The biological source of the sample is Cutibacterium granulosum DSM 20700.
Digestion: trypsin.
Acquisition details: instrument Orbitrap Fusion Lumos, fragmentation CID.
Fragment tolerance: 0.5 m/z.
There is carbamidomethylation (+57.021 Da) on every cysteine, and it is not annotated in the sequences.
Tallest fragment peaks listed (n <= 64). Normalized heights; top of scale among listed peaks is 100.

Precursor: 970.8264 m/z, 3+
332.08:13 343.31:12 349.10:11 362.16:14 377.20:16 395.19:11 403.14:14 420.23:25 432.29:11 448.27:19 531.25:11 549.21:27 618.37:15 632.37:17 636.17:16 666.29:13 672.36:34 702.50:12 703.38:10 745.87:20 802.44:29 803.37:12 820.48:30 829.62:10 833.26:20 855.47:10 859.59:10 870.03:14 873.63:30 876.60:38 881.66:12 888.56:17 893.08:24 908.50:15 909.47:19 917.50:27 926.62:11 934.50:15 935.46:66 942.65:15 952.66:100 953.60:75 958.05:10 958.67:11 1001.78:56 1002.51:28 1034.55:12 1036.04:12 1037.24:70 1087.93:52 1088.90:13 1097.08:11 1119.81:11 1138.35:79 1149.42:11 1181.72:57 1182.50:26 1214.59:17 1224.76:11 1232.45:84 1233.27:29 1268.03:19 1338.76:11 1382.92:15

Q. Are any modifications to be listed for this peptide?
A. No, nothing to report.

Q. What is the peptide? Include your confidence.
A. AYAAATSTTASYSQILDAATPGQAQKPAR, probability 0.99

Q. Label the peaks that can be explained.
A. y3 343.31; b4 377.20; b5 448.27; b6-H2O 531.25; b6 549.21; b7-H2O 618.37; b7 636.17; b9-H2O 820.48; y16^2 833.26; y8 855.47; y17^2 876.60; y27^3 893.08; b10 909.47; y9-H2O 934.50; y9 952.66; y9 iso1 953.60; y18^2 958.05; y19^2 1001.78; y20^2 1037.24; y21^2 1087.93; y22^2 1138.35; y23^2 1181.72; y24^2 1232.45; y25^2 1268.03; y27^2 1338.76

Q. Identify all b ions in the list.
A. b4, b5, b6, b7 and b10.

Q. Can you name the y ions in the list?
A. y3, y8, y9, y16, y17, y18, y19, y20, y21, y22, y23, y24, y25 and y27.

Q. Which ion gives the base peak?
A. Peak m/z 952.66 -> y9: the last 9 residues (PGQAQKPAR), charge 1+.